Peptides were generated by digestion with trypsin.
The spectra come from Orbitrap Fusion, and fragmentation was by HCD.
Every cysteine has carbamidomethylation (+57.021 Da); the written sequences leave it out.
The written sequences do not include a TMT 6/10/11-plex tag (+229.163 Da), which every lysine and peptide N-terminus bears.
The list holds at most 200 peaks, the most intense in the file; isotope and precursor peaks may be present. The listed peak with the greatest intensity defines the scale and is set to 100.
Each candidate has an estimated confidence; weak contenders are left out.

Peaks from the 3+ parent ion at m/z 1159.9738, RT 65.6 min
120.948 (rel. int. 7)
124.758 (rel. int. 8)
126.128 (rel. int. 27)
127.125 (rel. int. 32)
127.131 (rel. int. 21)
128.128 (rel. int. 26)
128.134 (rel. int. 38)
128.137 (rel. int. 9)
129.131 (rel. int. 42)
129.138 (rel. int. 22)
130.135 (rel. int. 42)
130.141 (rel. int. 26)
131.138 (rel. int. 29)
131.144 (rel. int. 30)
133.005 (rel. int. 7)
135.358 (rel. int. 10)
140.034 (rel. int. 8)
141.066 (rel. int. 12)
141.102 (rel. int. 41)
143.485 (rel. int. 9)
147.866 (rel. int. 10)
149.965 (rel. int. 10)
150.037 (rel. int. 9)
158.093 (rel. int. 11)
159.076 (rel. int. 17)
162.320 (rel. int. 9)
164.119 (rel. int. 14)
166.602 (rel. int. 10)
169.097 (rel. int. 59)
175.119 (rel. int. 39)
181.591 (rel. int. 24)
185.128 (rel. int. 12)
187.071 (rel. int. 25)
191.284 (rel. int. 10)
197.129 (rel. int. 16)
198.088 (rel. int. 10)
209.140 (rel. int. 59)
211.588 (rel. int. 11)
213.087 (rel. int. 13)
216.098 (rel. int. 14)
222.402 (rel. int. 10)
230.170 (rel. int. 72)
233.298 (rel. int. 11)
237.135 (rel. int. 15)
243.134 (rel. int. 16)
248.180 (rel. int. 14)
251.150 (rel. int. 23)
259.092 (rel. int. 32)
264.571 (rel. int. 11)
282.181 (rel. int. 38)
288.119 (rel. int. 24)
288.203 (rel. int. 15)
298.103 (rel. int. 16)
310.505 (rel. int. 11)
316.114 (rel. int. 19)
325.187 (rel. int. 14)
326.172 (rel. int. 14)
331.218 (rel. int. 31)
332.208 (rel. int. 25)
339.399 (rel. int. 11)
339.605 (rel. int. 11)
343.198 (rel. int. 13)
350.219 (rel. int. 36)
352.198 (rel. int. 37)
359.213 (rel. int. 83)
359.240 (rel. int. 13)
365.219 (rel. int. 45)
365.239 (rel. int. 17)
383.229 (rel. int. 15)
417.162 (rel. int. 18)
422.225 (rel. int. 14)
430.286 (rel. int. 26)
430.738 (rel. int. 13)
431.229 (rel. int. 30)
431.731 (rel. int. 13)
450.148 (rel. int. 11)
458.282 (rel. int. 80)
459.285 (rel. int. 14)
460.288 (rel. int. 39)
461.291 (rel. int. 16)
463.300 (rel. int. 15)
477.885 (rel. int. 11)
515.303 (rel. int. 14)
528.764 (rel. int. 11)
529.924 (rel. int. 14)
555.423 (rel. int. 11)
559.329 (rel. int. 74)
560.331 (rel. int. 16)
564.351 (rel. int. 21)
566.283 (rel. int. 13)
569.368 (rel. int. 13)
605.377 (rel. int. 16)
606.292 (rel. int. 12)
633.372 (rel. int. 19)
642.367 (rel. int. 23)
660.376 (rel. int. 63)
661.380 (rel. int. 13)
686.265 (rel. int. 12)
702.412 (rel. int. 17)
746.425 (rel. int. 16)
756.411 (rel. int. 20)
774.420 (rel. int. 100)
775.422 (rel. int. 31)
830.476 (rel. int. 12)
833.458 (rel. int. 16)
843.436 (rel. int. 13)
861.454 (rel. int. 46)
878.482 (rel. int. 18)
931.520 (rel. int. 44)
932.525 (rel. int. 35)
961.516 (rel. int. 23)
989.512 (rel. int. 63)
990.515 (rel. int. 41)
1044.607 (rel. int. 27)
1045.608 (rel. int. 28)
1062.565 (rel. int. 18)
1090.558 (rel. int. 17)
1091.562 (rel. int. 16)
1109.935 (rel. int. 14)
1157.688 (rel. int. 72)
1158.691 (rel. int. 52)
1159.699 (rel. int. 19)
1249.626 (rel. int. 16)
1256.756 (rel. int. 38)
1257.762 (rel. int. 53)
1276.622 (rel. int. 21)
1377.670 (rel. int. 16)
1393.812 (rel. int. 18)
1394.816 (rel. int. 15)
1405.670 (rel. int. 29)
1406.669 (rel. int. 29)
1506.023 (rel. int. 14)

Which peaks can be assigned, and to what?
y1 +R (175.119) | y2 +L (288.203) | y3 +A (359.240) | y4 +T (460.288) | y6 +LE (702.412) | y7 +Q (830.476) | y8 +T (931.520) | y9 +I (1044.607) | y10 +L (1157.688) | y11 +V (1256.756) | y12 +H (1393.812) | b1 +E (359.213) | b2 +V (458.282) | b3 +T (559.329) | b4 +T (660.376) | b5 +N (774.420) | b6 +S (861.454) | b7 +Q (989.512) | b8 +T (1090.558) | b10 +GE (1276.622) | b11 +E (1405.670) | y1-NH3 (158.093) | y6-NH3++ (343.198) | b4-H2O (642.367) | b5-H2O (756.411) | b6-H2O (843.436) | a1 (331.218) | a2 (430.286) | a5 (746.425) | a6 (833.458) | a7 (961.516) | a8 (1062.565) | a11 (1377.670) | int. TG-H2O (141.066) | int. AP-CO (141.102) | int. TG (159.076) | int. AP (169.097) | int. IA (185.128) | int. GE (187.071) | int. TN-H2O (198.088) | int. HV-CO (209.140) | int. TN (216.098) | int. HV (237.135) | int. EI (243.134) | int. LH (251.150) | int. EE (259.092) | int. IAP (282.181) | int. TGE (288.119) | int. GEE-H2O (298.103) | int. GEE (316.114) | int. LHV (350.219) | int. TLH (352.198) | int. PALT (383.229) | int. TGEE (417.162) | int. LHVL (463.300) | int. PALTLH (633.372) | intact tag (230.170) | tag reporter (126.128) | tag reporter (127.125) | tag reporter (127.131) | tag reporter (128.128) | tag reporter (128.134) | tag reporter (128.137) | tag reporter (129.131) | tag reporter (129.138) | tag reporter (130.135) | tag reporter (130.141) | tag reporter (131.138) | tag reporter (131.144) | b2 iso1 (459.285) | y4 iso1 (461.291) | b3 iso1 (560.331) | b4 iso1 (661.380) | b5 iso1 (775.422) | y8 iso1 (932.525) | b7 iso1 (990.515) | y9 iso1 (1045.608) | b8 iso1 (1091.562) | y10 iso1 (1158.691) | y10 iso2 (1159.699) | y11 iso1 (1257.762) | y12 iso1 (1394.816) | b11 iso1 (1406.669)

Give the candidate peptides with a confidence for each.
EVTTNSQTGEEIAPALTLHVLITQLETALR, probability 0.99

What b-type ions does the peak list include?
b1, b2, b3, b4, b5, b6, b7, b8, b10 and b11.

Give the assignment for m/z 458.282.
Ion b2 is the peak at m/z 458.282: the first 2 residues (EV), charge 1+.